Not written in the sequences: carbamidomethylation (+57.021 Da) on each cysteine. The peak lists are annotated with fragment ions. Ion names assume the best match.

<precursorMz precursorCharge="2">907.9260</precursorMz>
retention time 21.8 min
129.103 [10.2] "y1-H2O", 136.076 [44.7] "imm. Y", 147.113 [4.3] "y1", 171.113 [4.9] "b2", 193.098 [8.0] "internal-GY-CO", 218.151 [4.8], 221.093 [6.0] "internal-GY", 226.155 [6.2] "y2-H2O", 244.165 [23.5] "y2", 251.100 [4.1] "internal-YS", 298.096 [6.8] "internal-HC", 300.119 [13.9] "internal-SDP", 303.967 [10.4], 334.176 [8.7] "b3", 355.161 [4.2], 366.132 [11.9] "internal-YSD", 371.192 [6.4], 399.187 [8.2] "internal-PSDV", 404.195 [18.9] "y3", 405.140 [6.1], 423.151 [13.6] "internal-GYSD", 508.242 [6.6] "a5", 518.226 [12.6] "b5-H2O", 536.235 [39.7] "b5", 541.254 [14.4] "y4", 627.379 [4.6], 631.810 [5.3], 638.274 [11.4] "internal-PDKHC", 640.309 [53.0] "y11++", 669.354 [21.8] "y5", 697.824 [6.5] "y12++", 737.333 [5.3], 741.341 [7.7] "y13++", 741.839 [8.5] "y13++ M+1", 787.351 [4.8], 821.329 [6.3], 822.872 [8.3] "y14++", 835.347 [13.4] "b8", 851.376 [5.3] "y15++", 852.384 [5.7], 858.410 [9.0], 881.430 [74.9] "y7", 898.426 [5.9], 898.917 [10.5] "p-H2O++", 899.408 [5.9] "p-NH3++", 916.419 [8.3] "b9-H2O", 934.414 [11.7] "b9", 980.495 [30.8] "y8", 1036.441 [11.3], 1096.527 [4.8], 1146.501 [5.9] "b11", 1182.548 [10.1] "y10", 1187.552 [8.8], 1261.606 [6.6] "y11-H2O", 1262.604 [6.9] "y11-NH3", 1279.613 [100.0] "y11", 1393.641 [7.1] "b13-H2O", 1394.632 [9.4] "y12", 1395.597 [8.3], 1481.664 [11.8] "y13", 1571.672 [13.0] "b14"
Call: IGYSDPSDVPDKHCPK, very strong, 99%
Elemental formula: C78H119N21O27S
Theoretical neutral mass: 1813.8305 Da
Error: +3.8 ppm
Cleavages seen: 13 of 15
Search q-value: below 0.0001
Precursor neutral mass: 1813.837 Da

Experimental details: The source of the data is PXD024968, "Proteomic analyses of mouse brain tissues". This sample is of Mus musculus origin. Protease used: trypsin. Acquisition details: instrument Q Exactive HF, fragmentation HCD.